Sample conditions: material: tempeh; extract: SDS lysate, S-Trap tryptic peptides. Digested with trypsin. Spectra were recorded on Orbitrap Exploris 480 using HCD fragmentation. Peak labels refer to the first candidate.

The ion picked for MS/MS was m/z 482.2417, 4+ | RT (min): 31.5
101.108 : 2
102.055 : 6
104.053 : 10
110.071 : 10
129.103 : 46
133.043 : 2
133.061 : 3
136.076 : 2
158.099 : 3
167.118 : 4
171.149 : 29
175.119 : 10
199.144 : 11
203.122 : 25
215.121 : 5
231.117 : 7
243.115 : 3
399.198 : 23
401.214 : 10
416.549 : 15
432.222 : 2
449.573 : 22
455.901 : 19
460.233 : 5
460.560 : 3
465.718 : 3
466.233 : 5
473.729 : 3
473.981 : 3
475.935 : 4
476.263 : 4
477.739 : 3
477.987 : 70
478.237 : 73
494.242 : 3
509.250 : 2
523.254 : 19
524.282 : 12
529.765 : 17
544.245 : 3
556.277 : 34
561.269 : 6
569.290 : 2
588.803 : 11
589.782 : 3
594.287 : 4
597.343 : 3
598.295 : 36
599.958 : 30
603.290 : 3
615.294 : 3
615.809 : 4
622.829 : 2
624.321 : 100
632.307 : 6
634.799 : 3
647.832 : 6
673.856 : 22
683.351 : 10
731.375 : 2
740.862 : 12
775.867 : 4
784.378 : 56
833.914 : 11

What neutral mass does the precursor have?
1924.938 Da, found by subtracting 1.00728 from the m/z and multiplying the difference by 4.

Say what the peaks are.
175.119: y1 +R
401.214: y3 +PE
465.718: y7++
529.765: y8++ +K
598.295: y9++ +H
399.198: y9+++
647.832: y10++ +V
432.222: y10+++
683.351: y11++ +A
455.901: y11+++
740.862: y12++ +D
494.242: y12+++
784.378: y13++ +S
523.254: y13+++
833.914: y14++ +V
556.277: y14+++
599.958: y15+++ +M
561.269: b5
632.307: b6 +A
731.375: b7 +V
509.250: b13+++
589.782: y9-NH3++
775.867: y13-NH3++
243.115: b2-NH3
544.245: b5-NH3
101.108: a1
477.739: prec-H2O++++
477.987: prec-NH3++++
203.122: internal-MV-CO
231.117: internal-MV
102.055: imm E
104.053: imm M
110.071: imm H
478.237: prec-NH3++++ 13C

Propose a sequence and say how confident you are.
KMVSDAVHKREDEPER
Match confidence: firm

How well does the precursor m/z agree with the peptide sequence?
The expected m/z is 482.2429, making the error -2.5 ppm.

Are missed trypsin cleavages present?
3 in total, after K1, K9 and R10.